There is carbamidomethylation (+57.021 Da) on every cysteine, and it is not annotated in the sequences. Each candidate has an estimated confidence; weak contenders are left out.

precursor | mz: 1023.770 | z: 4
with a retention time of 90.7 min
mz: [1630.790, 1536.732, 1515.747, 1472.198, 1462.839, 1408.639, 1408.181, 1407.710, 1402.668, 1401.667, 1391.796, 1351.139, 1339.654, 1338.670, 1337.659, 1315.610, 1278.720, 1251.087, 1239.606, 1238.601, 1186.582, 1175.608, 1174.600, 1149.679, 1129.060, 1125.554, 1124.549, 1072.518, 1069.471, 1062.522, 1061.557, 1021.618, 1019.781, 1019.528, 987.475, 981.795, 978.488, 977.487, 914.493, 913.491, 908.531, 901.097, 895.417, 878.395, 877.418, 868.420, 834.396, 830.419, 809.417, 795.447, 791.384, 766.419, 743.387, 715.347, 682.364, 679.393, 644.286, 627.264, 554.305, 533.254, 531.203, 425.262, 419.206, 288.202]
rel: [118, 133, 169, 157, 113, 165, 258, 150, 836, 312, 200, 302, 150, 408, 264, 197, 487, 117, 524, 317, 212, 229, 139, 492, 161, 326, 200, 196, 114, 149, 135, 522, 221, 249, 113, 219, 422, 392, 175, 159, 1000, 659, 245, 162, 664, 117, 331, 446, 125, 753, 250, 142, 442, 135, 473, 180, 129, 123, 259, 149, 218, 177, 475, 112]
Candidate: KPCPVQIVLAHED(me)DHNFELDEEALEQILLQEHIR
ID confidence: 5%
Could also be: KPCPVQIVLAHEDD(me)HNFELDEEALEQILLQEHIR (prob. 5%); K(me)PCPVQIVLAHEDDHNFELDEEALEQILLQEHIR (prob. 5%); KPCPVQIVLAHE(me)DDHNFELDEEALEQILLQEHIR (prob. 5%)
Observed mass: 4091.051 Da
Fragment ions, taking the likeliest candidate:
288.20 y2
425.26 y3
554.31 y4
682.36 y5
715.35 b18 3+
791.38 b20 3+
795.45 y6
834.40 b21 3+
877.42 b22 3+
901.10 b23 3+
908.53 y7
981.80 b25 3+
1021.62 y8
1072.52 b18 2+
1129.06 b19 2+
1149.68 y9
1186.58 b20 2+
1251.09 b21 2+
1278.72 y10
1315.61 b22 2+
1351.14 b23 2+
1391.80 y11
1462.84 y12
1472.20 b25 2+

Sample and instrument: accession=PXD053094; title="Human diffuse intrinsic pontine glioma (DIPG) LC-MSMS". Source organism: Homo sapiens. Experimental condition: material: anti-Flag immunoprecipitate from whole-cell lysate; extract: Flag affinity pull-down, SDS-PAGE gel bands. Cleaved with trypsin. Instrument: Q Exactive HF (fragmentation by HCD).